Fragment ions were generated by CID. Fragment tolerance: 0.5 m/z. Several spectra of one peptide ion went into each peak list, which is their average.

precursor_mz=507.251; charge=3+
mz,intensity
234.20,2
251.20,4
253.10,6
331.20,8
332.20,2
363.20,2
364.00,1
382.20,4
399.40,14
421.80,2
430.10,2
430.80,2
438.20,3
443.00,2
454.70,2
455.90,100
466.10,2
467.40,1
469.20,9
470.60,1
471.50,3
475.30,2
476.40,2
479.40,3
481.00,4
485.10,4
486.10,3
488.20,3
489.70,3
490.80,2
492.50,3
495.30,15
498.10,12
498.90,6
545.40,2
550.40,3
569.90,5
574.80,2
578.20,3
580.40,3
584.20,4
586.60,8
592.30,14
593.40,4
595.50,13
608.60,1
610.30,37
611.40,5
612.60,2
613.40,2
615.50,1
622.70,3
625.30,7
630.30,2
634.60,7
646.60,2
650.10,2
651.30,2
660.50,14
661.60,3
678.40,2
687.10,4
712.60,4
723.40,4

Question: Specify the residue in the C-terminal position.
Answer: K, lysine.

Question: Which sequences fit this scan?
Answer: DHEIDIHDVDLAK (0.99)

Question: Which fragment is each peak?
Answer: {"253.10": "b2", "382.20": "b3", "399.40": "y7^2", "455.90": "y8^2", "469.20": "y12^3", "495.30": "b4", "569.90": "y10^2", "592.30": "b5-H2O", "593.40": "b5-H2O isotope", "595.50": "b10^2", "610.30": "b5", "611.40": "b5 isotope", "660.50": "y6", "661.60": "y6 isotope", "723.40": "b6"}

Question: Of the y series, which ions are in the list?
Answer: y6, y7, y8, y10 and y12.

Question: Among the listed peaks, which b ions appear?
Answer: b2, b3, b4, b5, b6 and b10.

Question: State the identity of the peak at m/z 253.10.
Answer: m/z 253.10 represents b2, namely the first 2 residues (DH), charge 1+.

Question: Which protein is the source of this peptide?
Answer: E3 ubiquitin-protein ligase hel2 (SPCC1223.01, Q76PD2), residues 132 to 144.